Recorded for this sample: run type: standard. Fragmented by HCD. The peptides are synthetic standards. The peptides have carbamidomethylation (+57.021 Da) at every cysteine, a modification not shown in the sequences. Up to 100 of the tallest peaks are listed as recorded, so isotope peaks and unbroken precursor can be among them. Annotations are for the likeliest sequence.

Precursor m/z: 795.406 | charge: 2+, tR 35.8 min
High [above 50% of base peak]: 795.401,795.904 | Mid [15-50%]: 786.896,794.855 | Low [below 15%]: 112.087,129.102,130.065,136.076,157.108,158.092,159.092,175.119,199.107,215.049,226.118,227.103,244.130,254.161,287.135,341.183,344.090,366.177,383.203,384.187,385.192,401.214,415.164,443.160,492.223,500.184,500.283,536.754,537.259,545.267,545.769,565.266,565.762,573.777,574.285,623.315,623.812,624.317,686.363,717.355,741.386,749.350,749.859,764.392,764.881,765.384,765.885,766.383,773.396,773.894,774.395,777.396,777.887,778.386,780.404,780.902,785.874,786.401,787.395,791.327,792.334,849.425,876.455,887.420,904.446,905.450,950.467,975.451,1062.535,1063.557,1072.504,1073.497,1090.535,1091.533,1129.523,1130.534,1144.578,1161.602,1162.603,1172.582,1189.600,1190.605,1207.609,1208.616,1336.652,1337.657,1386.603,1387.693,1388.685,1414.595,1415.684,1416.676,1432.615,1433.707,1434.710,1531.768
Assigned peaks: immonium R-NH3 112.087, immonium Y 136.076, y1-H2O 157.108, y1-NH3 158.092, immonium W 159.092, y1 175.119, internal PE-CO 199.107, internal PE 227.103, b2 254.161, y2-NH3 287.135, b3-NH3 366.177, b3 383.203, y3-NH3 384.187, y3-NH3 M+1 385.192, y3 401.214, y4 500.283, b9++ 545.769, b6-NH3 623.315, b6-NH3 M+1 624.317, y5 686.363, y12++ 717.355, b7 741.386, p-H2O++ 786.401, p-NH3++ 786.896, p-NH3++ M+1 787.395, y6 849.425, a8 876.455, b8-NH3 887.420, b8 904.446, b8 M+1 905.450, y7 950.467, a9 1062.535, y8 1063.557, b9 1090.535, b9 M+1 1091.533, a10 1161.602, a10 M+1 1162.603, b10-NH3 1172.582, b10 1189.600, b10 M+1 1190.605, y10 1207.609, y10 M+1 1208.616, y11 1336.652, y11 M+1 1337.657, a12 1387.693, a12 M+1 1388.685, b12 1415.684, b12 M+1 1416.676, y12 1433.707, y12 M+1 1434.710
Call: RPEGSLTYWVPER
Conf.: 99%
Next best: nothing close
Mods: none
Chemical formula: C72H108N20O21
Share of listed intensity explained: 27%